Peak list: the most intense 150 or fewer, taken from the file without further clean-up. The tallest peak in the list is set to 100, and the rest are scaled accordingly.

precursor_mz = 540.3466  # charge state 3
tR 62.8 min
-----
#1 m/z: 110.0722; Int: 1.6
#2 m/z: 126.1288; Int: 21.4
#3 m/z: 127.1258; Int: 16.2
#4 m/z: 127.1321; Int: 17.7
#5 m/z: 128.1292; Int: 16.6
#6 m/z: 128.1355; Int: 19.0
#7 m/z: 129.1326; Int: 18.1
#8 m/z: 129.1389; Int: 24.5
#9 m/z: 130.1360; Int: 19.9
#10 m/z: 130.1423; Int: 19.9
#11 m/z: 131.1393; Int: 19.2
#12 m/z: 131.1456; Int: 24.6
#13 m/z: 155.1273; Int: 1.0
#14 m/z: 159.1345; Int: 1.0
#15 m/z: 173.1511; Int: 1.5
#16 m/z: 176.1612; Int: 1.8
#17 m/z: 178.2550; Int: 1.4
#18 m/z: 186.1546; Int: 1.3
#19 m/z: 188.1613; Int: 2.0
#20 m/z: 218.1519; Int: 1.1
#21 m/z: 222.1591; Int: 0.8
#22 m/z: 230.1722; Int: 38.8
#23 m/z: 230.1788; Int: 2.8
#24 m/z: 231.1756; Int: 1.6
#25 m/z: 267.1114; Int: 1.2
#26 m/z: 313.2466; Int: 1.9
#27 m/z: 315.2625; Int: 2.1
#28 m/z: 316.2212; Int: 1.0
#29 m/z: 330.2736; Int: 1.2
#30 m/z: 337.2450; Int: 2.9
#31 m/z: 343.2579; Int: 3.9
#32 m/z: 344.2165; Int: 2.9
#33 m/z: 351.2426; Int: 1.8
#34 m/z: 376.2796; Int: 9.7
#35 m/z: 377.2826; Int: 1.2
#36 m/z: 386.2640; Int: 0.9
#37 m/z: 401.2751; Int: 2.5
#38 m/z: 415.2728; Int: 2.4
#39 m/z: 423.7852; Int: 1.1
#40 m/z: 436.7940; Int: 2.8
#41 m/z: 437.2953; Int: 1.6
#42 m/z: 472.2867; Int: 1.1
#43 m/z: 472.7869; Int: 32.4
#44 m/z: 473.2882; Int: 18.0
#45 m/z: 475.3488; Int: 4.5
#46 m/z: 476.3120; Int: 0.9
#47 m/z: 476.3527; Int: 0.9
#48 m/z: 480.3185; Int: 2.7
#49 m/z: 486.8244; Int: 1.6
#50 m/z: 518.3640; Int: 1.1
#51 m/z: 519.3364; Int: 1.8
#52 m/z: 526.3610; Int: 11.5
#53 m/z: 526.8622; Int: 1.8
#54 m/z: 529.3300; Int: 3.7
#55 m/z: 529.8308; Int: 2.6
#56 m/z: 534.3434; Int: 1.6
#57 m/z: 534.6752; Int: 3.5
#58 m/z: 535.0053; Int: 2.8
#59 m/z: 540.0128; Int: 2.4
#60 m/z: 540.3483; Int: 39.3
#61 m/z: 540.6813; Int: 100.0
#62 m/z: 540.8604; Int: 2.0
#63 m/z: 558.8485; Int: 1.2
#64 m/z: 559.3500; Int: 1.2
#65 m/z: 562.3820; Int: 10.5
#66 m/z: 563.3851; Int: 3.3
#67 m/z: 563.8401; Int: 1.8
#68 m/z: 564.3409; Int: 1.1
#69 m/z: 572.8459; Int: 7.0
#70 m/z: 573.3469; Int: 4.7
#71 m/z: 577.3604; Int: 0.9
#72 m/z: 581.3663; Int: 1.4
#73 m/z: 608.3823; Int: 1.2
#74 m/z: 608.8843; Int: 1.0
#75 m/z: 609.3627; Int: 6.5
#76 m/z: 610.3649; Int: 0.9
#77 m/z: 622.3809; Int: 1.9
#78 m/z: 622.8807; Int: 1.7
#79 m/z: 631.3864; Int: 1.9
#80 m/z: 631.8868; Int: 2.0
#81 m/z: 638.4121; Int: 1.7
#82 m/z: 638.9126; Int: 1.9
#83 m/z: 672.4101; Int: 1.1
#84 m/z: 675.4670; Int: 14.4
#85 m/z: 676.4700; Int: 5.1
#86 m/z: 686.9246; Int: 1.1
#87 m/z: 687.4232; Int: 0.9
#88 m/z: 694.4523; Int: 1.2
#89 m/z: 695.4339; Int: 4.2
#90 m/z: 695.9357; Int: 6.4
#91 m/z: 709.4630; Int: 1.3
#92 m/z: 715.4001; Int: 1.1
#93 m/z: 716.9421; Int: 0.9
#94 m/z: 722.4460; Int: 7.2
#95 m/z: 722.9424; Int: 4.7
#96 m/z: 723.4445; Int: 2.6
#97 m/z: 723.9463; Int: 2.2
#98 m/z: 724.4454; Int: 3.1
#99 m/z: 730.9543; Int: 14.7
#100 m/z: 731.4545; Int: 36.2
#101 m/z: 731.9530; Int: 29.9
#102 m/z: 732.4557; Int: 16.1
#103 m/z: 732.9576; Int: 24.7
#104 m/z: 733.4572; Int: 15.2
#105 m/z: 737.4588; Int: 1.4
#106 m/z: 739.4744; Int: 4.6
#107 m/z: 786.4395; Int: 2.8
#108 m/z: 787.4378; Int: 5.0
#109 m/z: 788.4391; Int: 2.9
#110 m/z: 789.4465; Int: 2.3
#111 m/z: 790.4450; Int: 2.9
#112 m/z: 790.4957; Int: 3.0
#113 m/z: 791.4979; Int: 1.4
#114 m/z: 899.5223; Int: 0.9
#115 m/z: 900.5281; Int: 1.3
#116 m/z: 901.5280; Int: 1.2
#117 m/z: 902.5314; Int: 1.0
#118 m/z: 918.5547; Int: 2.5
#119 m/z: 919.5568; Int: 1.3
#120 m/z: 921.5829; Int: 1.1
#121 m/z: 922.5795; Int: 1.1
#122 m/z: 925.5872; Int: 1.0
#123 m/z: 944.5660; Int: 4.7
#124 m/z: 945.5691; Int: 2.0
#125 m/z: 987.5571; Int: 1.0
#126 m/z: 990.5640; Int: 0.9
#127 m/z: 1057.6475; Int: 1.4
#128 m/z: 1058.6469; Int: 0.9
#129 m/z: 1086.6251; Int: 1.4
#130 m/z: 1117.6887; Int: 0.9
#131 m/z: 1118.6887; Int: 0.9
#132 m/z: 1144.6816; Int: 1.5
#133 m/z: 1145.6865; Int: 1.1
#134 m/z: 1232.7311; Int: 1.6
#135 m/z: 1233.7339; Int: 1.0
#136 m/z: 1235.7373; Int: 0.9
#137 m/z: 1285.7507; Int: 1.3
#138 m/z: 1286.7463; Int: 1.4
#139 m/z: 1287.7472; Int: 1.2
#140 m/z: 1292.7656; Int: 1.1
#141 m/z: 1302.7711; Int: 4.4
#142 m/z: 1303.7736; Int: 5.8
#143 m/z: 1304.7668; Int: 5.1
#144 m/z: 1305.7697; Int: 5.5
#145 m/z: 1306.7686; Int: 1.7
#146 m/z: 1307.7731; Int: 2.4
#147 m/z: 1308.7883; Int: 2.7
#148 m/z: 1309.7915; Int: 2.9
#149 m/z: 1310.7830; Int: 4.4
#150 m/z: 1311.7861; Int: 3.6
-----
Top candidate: (tmt)-NK(tmt)QDISVK(tmt), 99%
PTMs: a TMT 6/10/11-plex tag on the N-terminus, a TMT 6/10/11-plex tag on K2 and a TMT 6/10/11-plex tag on K8
Intensity explained: 51%
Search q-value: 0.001
Observed mass: 1618.018 Da
Residues the ladder does not order: none
Peaks accounted for: prec(3+) 540.3483; intact tag 230.1722; b4(2+) 472.7869; reporter ion 131.1456; reporter ion 129.1389; reporter ion 126.1288; reporter ion 130.1360; reporter ion 130.1423; reporter ion 131.1393; reporter ion 128.1355; reporter ion 129.1326; b4(2+) M+1 473.2882; reporter ion 127.1321; reporter ion 128.1292; reporter ion 127.1258; y4 675.4670; y3 562.3820; y1 376.2796; b6(2+) 572.8459; y4 M+1 676.4700; b6(2+) M+1 573.3469; b4 944.5660; y2 475.3488; b5(2+) 529.3300; prec-17(3+) 534.6752; y3 M+1 563.3851; y5 790.4957; b1 344.2165; prec-17(3+) M+1 535.0053; b5(2+) M+1 529.8308; y6 918.5547; b3(2+) 415.2728; b4 M+1 945.5691; b7(2+) 622.3809; y7(2+) M+1 638.9126; b6-18(2+) 563.8401; b2(2+) 351.2426; y7(2+) 638.4121; b7(2+) M+1 622.8807; prec-18(3+) 534.3434; intact tag M+1 231.1756; b6 1144.6816; y5 M+1 791.4979; b5 1057.6475; y6 M+1 919.5568; y1 M+1 377.2826; b6-18(2+) M+1 564.3409; b6 M+1 1145.6865; a1 316.2212; y2 M+1 476.3527; b5 M+1 1058.6469

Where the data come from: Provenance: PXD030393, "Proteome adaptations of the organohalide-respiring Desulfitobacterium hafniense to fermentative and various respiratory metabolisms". Source organism: Desulfitobacterium hafniense DCB-2. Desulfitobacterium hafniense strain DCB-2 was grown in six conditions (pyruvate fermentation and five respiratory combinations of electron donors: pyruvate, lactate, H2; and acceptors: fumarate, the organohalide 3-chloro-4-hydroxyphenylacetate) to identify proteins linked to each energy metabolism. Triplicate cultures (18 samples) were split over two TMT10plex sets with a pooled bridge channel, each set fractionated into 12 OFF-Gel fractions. Experimental condition: strain: DCB-2; material: cells; extract: OFF-Gel peptide fraction; fraction: 11. Digested with trypsin. Mass spectrometer: Orbitrap Fusion Lumos. Fragmentation method: HCD.